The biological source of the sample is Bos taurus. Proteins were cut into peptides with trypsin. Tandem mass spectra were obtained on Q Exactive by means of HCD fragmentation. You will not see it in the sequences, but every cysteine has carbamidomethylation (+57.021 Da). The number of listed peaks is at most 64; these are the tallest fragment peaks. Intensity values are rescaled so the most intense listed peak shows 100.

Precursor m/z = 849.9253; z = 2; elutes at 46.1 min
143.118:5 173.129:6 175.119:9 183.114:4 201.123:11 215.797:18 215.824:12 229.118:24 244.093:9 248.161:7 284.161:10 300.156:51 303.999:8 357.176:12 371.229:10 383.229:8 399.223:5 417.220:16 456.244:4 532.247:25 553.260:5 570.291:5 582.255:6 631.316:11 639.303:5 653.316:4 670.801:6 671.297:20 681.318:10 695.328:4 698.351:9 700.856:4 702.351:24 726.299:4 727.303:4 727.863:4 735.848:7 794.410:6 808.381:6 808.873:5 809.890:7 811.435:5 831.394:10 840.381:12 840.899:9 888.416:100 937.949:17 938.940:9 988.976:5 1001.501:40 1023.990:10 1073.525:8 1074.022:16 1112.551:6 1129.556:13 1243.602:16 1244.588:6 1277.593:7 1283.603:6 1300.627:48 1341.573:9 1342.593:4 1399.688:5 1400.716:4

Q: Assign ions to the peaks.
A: 175.119 [y1], 417.220 [y3], 532.247 [y4], 631.316 [y5], 702.351 [y6], 831.394 [y7], 888.416 [y8], 1001.501 [y9], 1129.556 [y10], 1243.602 [y11], 1300.627 [y12], 1399.688 [y13], 229.118 [b2], 300.156 [b3], 399.223 [b4], 456.244 [b5], 570.291 [b6], 698.351 [b7], 811.435 [b8], 1283.603 [y12-NH3], 553.260 [b6-NH3], 681.318 [b7-NH3], 794.410 [b8-NH3], 201.123 [a2], 371.229 [a4], 357.176 [internal EAVG]

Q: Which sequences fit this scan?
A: VEAVGNQIGEAVDNQR - 0.99

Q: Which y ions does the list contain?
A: y1, y3, y4, y5, y6, y7, y8, y9, y10, y11, y12 and y13.